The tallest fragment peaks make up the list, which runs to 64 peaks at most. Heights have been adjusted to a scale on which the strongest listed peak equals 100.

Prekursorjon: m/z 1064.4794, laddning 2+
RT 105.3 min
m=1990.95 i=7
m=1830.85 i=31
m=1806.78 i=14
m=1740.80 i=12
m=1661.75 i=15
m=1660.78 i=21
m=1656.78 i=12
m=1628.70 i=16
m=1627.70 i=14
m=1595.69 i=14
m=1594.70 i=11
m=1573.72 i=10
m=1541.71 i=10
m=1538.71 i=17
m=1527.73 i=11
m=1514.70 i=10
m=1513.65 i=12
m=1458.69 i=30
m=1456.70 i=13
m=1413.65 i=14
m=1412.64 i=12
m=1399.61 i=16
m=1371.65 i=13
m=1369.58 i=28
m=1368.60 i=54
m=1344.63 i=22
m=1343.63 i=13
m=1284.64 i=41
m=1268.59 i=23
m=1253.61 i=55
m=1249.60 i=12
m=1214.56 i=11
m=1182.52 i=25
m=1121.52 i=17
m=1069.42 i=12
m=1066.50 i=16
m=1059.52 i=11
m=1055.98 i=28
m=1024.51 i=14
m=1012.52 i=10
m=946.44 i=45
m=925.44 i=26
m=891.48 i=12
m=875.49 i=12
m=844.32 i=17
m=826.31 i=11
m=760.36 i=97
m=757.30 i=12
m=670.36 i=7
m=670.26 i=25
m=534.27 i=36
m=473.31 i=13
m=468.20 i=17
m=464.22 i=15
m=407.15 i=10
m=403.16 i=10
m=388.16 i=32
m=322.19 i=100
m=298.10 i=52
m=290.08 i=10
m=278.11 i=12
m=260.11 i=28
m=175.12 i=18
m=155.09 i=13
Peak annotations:
- y1 +R, 175.12
- y2 +F, 322.19
- y4 +PD, 534.27
- y6 +PE, 760.36
- y7 +W, 946.44
- y8 +L, 1059.52
- y10 +PQ, 1284.64
- y11 +S, 1371.65
- y12 +S, 1458.69
- y13 +D, 1573.72
- y14 +S, 1660.78
- y16 +GL, 1830.85
- b2 +HC[Carbamidomethyl], 298.10
- b4 +GL, 468.20
- b6 +SD, 670.26
- b7 +S, 757.30
- b8 +S, 844.32
- b10 +PQ, 1069.42
- b11 +L, 1182.52
- b12 +W, 1368.60
- b14 +PE, 1594.70
- b16 +PD, 1806.78
- b8-H2O, 826.31
- parent-NH3²⁺, 1055.98
Best hit: HC[Carbamidomethyl]GLSDSSPQLWPEPDFR [0.99]
PTMs: carbamidomethylation on C2 | Elemental formula: C93H134N26O30S | Calculated monoisotopic mass: 2126.9480 Da | Explained intensity: 54% | Bond coverage: 12 of 17 | Source protein: Dimethyladenosine transferase 2, mitochondrial (TFB2M, Q9H5Q4) | Protein positions: 41-58 | Measured neutral mass: 2126.944 Da | Order not fixed by the main ion series: H1-C2, G3-L4, P9-Q10, P13-E14, P15-D16

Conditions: The sample material stems from Homo sapiens. Conditions of this sample: strain: K562; treatment: none (nuclear proteome); extract: nuclear extract, FASP digest; method: label-free, SAX fractionation; fraction: SAX pH 3. Fragmentation was done with HCD.